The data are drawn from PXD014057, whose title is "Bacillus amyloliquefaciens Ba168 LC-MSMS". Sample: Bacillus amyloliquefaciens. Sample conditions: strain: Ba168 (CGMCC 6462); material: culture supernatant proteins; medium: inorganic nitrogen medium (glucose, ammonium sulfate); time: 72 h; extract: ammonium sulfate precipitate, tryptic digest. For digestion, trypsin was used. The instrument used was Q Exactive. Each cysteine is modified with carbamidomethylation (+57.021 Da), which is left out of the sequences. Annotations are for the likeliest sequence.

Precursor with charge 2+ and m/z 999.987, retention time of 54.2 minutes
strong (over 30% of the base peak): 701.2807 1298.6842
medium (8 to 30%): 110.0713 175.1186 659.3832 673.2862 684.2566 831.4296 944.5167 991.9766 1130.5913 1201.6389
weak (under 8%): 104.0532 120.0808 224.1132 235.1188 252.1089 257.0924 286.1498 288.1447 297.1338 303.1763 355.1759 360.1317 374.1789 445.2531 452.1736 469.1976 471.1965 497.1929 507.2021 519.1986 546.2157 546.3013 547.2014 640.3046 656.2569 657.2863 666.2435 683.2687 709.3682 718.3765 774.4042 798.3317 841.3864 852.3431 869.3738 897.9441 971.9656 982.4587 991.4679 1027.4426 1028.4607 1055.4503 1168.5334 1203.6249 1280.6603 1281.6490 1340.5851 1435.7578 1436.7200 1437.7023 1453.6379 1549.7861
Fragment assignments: 175.12 = y1 | 303.18 = y2 | 445.25 = y4 | 546.30 = y5 | 659.38 = y6 | 774.40 = y7 | 831.43 = y8 | 944.52 = y9 | 1130.59 = y10 | 1201.64 = y11 | 1298.68 = y12 | 1435.76 = y13 | 718.38 = y13²⁺ | 1549.79 = y14 | 897.94 = y17²⁺ | 701.28 = b7 | 798.33 = b8 | 869.37 = b9 | 1055.45 = b10 | 1168.53 = b11 | 1340.59 = b13 | 286.15 = y2-NH3 | 1280.66 = y12-H2O | 1281.65 = y12-NH3 | 709.37 = y13-H2O²⁺ | 546.22 = b6-H2O | 547.20 = b6-NH3 | 683.27 = b7-H2O | 684.26 = b7-NH3 | 852.34 = b9-NH3 | 673.29 = a7 | 991.47 = precursor-NH3²⁺ | 224.11 = NH-CO internal | 235.12 = HP internal | 252.11 = NH internal | 355.18 = PAW internal | 360.13 = GGMN internal | 640.30 = PAWIGD internal | 104.05 = imm. M | 110.07 = imm. H | 120.08 = imm. F | 991.98 = precursor-NH3²⁺+i
What it could be: {"GFGGMNHPAWIGDLTAAQR": 0.99}
Molecular formula: C88H131N27O25S
Share of listed intensity explained: 89%
Bond coverage: 14 of 18
Protein match: Glucuronoxylanase XynC (ynfF, Q70K02)
Protein positions: 50-68
Precursor neutral mass: 1997.959 Da